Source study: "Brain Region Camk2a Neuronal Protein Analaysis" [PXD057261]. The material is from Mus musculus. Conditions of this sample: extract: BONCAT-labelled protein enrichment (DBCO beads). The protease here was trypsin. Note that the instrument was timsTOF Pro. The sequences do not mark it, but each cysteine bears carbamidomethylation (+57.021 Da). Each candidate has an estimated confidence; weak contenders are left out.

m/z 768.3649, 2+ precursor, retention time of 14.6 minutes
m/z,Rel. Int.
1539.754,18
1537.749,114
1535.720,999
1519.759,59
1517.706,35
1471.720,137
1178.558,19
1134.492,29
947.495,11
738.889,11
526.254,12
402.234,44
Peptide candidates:
1) (fo)-LTDCVVM(ox)RDPASK [speculative, 35%]
2) something else [fair, 65%]
Observed mass: 1534.715 Da
Fragment annotation: 402.234 is y4, 1178.558 is y10, 1134.492 is b9, 1535.720 is precursor